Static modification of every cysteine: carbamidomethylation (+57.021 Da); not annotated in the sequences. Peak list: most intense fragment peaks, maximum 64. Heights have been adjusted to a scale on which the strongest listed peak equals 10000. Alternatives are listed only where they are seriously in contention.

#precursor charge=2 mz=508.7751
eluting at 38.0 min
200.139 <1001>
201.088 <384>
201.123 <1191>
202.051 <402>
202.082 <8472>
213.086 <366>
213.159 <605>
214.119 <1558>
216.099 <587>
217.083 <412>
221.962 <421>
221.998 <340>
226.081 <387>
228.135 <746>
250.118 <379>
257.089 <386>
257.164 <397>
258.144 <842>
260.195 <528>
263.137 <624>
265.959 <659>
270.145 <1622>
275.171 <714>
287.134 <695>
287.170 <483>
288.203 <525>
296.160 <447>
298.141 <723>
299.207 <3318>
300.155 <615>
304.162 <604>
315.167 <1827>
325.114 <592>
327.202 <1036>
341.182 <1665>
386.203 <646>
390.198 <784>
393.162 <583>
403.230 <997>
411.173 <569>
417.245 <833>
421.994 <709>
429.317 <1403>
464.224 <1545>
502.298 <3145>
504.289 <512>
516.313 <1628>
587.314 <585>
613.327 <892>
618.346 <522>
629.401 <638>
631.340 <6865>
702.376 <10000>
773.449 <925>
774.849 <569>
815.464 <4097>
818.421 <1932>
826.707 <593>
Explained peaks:
y2 +ER 304.162
y3 +V 403.230
y4 +V 502.298
y5 +E 631.340
y6 +A 702.376
y7 +L 815.464
b2 +SN 202.082
b3 +L 315.167
b4 +A 386.203
y2-NH3 287.134
y5-H2O 613.327
b3-NH3 298.141
a3 287.170
internal-NL-CO 200.139
internal-AE 201.088
internal-NL 228.135
internal-AEV 300.155
Match: SNLAEVVER
Certainty: confident
Mods: none
Monoisotopic mass: 1015.5298 Da
Precursor error: +5.7 ppm
Intensity explained: 55%
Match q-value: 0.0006
Source protein: F-box only protein 22 (FBXO22, Q8NEZ5)
Position in protein: 24-32
Taxon: Homo sapiens
Peptide ends: one end was not made by the enzyme
Residues the ladder does not order: S1-N2, E8-R9

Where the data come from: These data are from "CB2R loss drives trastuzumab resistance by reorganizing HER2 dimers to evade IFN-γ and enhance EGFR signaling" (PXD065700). organism=Homo sapiens. Recorded for this sample: strain: HEK293T; material: cells; genotype: HA-CB2R overexpression. Cleavage enzyme: trypsin. MS instrument: Q Exactive | fragmentation: HCD.